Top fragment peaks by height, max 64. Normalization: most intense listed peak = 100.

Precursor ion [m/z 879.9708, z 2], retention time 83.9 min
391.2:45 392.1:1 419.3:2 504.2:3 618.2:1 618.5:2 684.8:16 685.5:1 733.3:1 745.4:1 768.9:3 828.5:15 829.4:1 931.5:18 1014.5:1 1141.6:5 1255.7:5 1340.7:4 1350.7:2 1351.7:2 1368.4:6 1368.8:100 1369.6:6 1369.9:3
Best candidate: (+304.21)-NPQTGEPINIPAGF
How sure: probable
PTMs: a TMTpro tag on the N-terminus
Chemical formula: C73[13C]7H124N18[15N]2O24
Matched intensity: 84%
Bond coverage: 6 of 13
Protein: DNA-binding protein HU 1 (KY5_3107c, A0A291Q9G9)
Location: 63-76
Precursor neutral mass: 1757.927 Da
Explained peaks:
391.2,y4
392.1,y4 isotope
419.3,b1
504.2,y5
745.4,b4
828.5,y8
829.4,y8 isotope
931.5,b6
1141.6,b8
1255.7,b9
1350.7,b10-H2O
1351.7,b10-NH3
1368.8,b10
1369.6,b10 isotope

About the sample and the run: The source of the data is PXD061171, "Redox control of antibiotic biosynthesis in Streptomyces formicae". Taxon: Streptomyces formicae. Sample conditions: material: whole-cell biomass; medium: SFM agar; time: 5 days growth. The proteins underwent trypsin digestion. The peptide ions were fragmented by CID; the mass spectrometer was Orbitrap Eclipse. Fragment masses are of low resolution, good to about 0.5 m/z.